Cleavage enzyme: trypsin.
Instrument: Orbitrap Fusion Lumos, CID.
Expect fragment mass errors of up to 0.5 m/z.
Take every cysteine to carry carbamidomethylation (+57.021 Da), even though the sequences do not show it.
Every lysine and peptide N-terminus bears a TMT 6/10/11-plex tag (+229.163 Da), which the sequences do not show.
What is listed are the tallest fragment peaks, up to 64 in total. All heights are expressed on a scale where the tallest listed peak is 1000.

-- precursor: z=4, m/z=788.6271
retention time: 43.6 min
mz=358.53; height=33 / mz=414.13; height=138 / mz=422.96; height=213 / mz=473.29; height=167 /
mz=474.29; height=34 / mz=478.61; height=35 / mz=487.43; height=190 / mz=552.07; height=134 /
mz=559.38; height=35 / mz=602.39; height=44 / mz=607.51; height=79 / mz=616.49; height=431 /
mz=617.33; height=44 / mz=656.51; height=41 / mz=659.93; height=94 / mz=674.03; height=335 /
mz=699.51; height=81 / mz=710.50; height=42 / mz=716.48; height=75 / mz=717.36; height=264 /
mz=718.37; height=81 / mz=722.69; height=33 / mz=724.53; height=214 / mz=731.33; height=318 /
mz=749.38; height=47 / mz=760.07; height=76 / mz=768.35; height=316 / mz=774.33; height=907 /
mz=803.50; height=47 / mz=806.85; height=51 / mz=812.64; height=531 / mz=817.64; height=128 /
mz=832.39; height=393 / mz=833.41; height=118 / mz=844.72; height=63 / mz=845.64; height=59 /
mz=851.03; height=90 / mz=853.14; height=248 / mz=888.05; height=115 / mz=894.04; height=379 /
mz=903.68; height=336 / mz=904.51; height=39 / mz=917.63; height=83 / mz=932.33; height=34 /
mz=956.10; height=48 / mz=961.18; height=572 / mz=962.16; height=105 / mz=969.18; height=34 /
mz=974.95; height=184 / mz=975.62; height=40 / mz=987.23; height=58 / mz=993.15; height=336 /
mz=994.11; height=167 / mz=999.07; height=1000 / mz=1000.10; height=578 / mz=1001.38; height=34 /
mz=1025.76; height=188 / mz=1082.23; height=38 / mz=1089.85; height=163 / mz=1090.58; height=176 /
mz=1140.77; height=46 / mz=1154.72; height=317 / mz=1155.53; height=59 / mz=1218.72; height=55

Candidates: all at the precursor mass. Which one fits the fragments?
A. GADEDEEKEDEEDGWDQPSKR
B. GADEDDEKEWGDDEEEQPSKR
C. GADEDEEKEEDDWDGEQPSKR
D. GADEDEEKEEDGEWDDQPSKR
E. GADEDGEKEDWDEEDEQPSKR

B
In terms of matched b and y ions, the counts are 21 for A, 33 for B, 22 for C, 20 for D and 22 for E.

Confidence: firm
Peak identities: y5^2+ at 422.96 | b3 at 473.29 | b3 M+1 at 474.29 | y6^2+ at 487.43 | y7^2+ at 552.07 | y8^2+ at 616.49 | b8^2+ at 659.93 | y9^2+ at 674.03 | y4-17 or b5-18 at 699.51 | y4 at 716.48 | b5 at 717.36 | b5 M+1 at 718.37 | b9^2+ at 724.53 | y10^2+ or y14^3+ at 731.33 | y11^2+ at 760.07 | y15^3+ at 774.33 | y16^3+ at 812.64 | b10^2+ at 817.64 | b6 at 832.39 | b6 M+1 at 833.41 | y17^3+ at 851.03 | y12^2+ at 853.14 | y18^3+ at 894.04 | b12^2+ at 903.68 | y13^2+ at 917.63 | b13^2+ at 961.18 | b20^3+ at 993.15 | b14^2+ at 1025.76 | b15^2+ at 1089.85 | b16^2+ at 1154.72